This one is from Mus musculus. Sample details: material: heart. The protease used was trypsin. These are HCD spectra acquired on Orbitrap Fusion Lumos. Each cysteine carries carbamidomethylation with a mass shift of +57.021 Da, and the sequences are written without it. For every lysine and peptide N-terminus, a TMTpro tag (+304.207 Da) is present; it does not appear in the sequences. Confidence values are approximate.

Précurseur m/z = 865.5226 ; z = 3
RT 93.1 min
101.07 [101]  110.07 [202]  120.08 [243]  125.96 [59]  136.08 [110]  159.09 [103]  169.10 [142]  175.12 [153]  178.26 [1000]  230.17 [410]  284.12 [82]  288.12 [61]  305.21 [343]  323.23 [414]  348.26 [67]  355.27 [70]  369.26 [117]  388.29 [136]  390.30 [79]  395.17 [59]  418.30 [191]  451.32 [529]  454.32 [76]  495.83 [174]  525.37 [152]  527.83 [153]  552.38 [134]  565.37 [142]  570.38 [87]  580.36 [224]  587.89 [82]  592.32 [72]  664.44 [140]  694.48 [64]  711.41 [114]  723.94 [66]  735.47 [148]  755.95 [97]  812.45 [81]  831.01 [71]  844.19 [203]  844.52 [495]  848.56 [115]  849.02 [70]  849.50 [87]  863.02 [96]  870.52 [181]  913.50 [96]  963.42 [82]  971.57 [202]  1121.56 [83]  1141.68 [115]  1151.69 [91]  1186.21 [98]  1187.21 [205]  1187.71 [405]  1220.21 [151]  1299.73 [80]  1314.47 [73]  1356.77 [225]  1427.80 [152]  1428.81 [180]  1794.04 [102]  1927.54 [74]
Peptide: KLGM(+15.99)IAGGTGITPMLQLIR
Confidence: 0.99
Could also be: none
Calculated monoisotopic mass: 2593.5309 Da
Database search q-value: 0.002
Protein match: NADH-cytochrome b5 reductase 1 (Cyb5r1, Q9DB73)
Position in protein: 178-196
Precursor neutral mass: 2593.546 Da
Assignments: 101.07 -> imm Q; 175.12 -> y1; 305.21 -> whole tag; 369.26 -> b1++; 454.32 -> b3++; 527.83 -> b4++; 755.95 -> b10++; 844.19 -> parent-CH4SO+++; 844.52 -> parent-CH4SO+++ iso1; 863.02 -> b12++; 870.52 -> y7; 971.57 -> y8; 1141.68 -> y10; 1356.77 -> y13; 1427.80 -> y14; 1428.81 -> y14 iso1; 1794.04 -> y18-CH4SO